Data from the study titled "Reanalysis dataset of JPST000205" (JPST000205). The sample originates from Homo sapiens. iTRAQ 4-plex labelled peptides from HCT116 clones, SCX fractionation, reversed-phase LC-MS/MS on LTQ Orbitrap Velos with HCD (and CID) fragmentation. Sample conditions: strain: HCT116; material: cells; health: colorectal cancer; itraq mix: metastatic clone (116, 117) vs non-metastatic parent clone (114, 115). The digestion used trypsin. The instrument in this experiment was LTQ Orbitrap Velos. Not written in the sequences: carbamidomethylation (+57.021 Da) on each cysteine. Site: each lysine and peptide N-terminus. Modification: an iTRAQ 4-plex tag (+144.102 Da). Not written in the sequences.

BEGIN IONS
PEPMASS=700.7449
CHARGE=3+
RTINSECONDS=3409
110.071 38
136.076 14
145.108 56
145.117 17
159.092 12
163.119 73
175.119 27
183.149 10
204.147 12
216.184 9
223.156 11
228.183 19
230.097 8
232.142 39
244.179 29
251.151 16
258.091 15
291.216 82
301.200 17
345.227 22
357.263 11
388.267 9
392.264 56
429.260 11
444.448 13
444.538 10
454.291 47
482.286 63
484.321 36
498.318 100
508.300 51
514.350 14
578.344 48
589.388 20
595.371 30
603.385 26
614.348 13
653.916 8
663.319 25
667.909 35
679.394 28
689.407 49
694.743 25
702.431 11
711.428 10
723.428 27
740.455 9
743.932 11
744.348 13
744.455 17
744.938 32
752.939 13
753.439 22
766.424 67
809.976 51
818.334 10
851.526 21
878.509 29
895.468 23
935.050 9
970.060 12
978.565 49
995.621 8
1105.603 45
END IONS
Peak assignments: 291.216 y1 | 392.264 y2 | 578.344 y3 | 679.394 y4 | 766.424 y5 | 895.468 y6 | 1105.603 y8 | 689.407 y9^2+ | 753.439 y10^2+ | 809.976 y11^2+ | 878.509 y12^2+ | 935.050 y13^2+ | 232.142 b1 | 345.227 b2 | 482.286 b3 | 595.371 b4 | 723.428 b5 | 995.621 b6 | 498.318 b6^2+ | 603.385 b8^2+ | 667.909 b9^2+ | 711.428 b10^2+ | 752.939 b11-H2O^2+ | 204.147 a1 | 454.291 a3 | 694.743 precursor-H2O^3+ | 223.156 int LH-CO | 251.151 int LH | 514.350 int LQK | 110.071 imm H | 159.092 imm W
Proposed sequence: SLHLQKPLESTWTK, confident
Molecular formula: C88[13C]9H158N23[15N]3O25
Theoretical neutral mass: 2099.2104 Da
Share of listed intensity explained: 61%
Cleavages seen: 12 of 13
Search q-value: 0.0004
Protein: U3 small nucleolar RNA-associated protein 25 homolog (UTP25, Q68CQ4)
Precursor neutral mass: 2099.213 Da